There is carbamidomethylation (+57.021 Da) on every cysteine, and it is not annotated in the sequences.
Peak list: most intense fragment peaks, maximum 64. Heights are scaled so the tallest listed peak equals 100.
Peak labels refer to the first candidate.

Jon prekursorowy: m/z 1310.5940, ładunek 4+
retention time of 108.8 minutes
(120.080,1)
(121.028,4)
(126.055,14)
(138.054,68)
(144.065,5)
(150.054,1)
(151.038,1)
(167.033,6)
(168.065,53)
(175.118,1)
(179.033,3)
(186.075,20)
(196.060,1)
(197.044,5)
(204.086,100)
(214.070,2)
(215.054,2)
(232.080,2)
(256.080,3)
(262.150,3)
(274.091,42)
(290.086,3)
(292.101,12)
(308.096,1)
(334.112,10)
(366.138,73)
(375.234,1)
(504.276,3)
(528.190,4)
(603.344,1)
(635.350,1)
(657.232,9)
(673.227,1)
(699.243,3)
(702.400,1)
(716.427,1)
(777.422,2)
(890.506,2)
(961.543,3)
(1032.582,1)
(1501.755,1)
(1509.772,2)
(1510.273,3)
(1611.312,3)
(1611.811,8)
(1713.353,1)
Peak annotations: imm. F 120.08, HexNAc fragment 138.05, HexNAc fragment 144.07, HexNAc-2H2O 168.07, y1 175.12, HexNAc-H2O 186.08, HexNAc 204.09, y2 262.15, NeuGc-H2O 290.09, NeuGc 308.10, HexHexNAc 366.14, y3 375.23, y4 504.28, Hex2HexNAc 528.19, y5 603.34, b6 635.35, y6 716.43, b8 777.42, b9 890.51, b10 961.54, b11 1032.58, Y0(2+) 1509.77, Y0(2+)+i 1510.27, Y1(2+) 1611.31, Y1(2+)+i 1611.81
Putative peptide: VVHAVEAALAAFNAQNNGSYFQLVEISR carrying about 2221 Da of N-glycan of unsettled composition (confidence 0.90)
Measured neutral mass: 5238.347 Da

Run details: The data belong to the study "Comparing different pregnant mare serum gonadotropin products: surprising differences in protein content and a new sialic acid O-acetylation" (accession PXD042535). The biological source of the sample is Equus caballus. The sample: material: pregnant mare serum gonadotropin product; product: company D. The peptides come from proteins digested with trypsin. Source instrument: Q Exactive.